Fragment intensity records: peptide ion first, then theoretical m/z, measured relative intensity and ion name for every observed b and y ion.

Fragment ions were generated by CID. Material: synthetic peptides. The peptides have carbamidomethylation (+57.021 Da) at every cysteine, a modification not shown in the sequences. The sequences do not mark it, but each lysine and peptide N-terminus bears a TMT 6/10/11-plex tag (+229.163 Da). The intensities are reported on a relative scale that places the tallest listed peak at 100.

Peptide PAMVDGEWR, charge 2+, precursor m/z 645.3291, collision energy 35
327.223,4 <b(1)>;
361.198,77 <y(2)>;
398.260,8 <b(2)>;
490.241,5 <y(3)>;
529.301,13 <b(3)>;
547.262,82 <y(4)>;
628.369,12 <b(4)>;
662.289,4 <y(5)>;
743.396,100 <b(5)>;
761.358,5 <y(6)>;
800.417,5 <b(6)>;
892.398,6 <y(7)>;
929.460,77 <b(7)>;
963.435,3 <y(8)>;
1115.539,7 <b(8)>

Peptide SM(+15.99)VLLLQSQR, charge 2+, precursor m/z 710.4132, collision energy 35
303.178,17 <y(2)>;
316.180,6 <y(5)^2+>;
317.202,35 <b(1)>;
372.722,15 <y(6)^2+>;
390.210,35 <y(3)>;
464.238,40 <b(2)>;
518.268,65 <y(4)>;
563.306,62 <b(3)>;
631.352,81 <y(5)>;
676.390,94 <b(4)>;
744.436,77 <y(6)>;
789.474,100 <b(5)>;
857.520,94 <y(7)>;
902.558,88 <b(6)>;
956.589,52 <y(8)>;
1030.617,63 <b(7)>;
1103.624,31 <y(9)>;
1117.649,21 <b(8)>;
1245.707,35 <b(9)>

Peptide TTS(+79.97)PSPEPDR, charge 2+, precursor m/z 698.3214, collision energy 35
331.218,2 <b(1)>;
387.199,15 <y(3)>;
432.266,2 <b(2)>;
482.692,1 <y(8)^2+>;
516.241,1 <y(4)>;
533.216,1 <y(9)^2+>;
599.264,4 <b(3)>;
613.294,28 <y(5)>;
783.349,2 <b(5)>;
797.379,100 <y(7)>;
964.377,2 <y(8)>;
1009.444,15 <b(7)>;
1065.425,1 <y(9)>;
1106.497,1 <b(8)>;
1221.524,11 <b(9)>

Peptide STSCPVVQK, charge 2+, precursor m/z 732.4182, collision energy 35
317.202,8 <b(1)>;
351.739,4 <y(4)^2+>;
376.276,71 <y(1)>;
400.266,8 <y(5)^2+>;
418.250,8 <b(2)>;
504.334,25 <y(2)>;
505.282,33 <b(3)>;
523.797,4 <y(7)^2+>;
574.321,21 <y(8)^2+>;
603.403,33 <y(3)>;
665.313,54 <b(4)>;
702.471,100 <y(4)>;
762.365,4 <b(5)>;
799.524,58 <y(5)>;
861.434,25 <b(6)>;
959.555,21 <y(6)>;
960.502,38 <b(7)>;
1046.587,12 <y(7)>;
1088.561,21 <b(8)>;
1147.634,12 <y(8)>

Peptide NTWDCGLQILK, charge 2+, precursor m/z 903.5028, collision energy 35
344.213,12 <b(1)>;
376.276,37 <y(1)>;
445.261,14 <b(2)>;
489.360,36 <y(2)>;
588.336,3 <y(8)^2+>;
602.444,21 <y(3)>;
631.340,20 <b(3)>;
681.376,1 <y(9)^2+>;
730.502,15 <y(4)>;
731.900,12 <y(10)^2+>;
746.367,100 <b(4)>;
843.586,7 <y(5)>;
963.419,15 <b(6)>;
1060.639,77 <y(7)>;
1076.503,18 <b(7)>;
1175.666,30 <y(8)>;
1204.562,25 <b(8)>;
1317.646,18 <b(9)>;
1361.745,12 <y(9)>;
1430.730,19 <b(10)>;
1462.793,7 <y(10)>